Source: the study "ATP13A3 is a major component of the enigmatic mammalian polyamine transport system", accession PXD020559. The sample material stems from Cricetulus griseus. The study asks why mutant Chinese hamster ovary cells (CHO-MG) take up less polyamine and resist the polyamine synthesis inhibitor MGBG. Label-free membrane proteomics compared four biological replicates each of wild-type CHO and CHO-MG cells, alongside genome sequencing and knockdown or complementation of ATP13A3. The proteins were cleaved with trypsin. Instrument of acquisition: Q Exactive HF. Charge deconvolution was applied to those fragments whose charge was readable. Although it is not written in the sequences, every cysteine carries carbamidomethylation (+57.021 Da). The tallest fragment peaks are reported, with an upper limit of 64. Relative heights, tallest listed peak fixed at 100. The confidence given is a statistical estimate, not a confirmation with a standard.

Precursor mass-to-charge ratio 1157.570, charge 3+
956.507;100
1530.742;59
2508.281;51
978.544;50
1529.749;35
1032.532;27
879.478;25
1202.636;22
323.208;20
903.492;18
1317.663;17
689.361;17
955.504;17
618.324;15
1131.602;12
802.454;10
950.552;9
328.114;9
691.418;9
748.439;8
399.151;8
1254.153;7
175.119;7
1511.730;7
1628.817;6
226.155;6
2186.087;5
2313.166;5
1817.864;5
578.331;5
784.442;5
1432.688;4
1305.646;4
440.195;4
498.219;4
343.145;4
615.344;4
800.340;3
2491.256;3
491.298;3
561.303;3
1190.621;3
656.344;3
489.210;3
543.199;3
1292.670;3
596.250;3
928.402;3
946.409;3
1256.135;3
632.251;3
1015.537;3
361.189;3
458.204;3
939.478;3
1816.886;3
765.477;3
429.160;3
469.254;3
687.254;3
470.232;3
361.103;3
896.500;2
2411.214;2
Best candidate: ASMCSIQSVPPKPASLGMVPDDAVETLAGSLGER (prob. 99%)
Modified residues: only the fixed ones; Chemical formula: C146H244N40O51S3; Monoisotopic mass: 3469.6891 Da; Cleavages seen: 17 of 33; Order not shown by the fragments: A1-V9, K12-L16, G17-M18, S30-L31, G32-E33
Matched peaks:
175.12 → y1
361.19 → y3
561.30 → y5
618.32 → y6
689.36 → y7
802.45 → y8
903.49 → y9
1032.53 → y10
1131.60 → y11
1202.64 → y12
1317.66 → y13
1432.69 → y14
1529.75 → y15
1628.82 → y16
1816.89 → y18
2313.17 → y23
1254.15 → y25^2
784.44 → y8-H2O
1511.73 → y15-H2O
632.25 → b6-H2O
946.41 → b9-H2O
323.21 → PPK internal
328.11 → PDD internal
399.15 → PDDA internal
489.21 → CSIQ internal
491.30 → PPKPA internal
498.22 → PDDAV internal
578.33 → PPKPAS internal
1530.74 → y15+i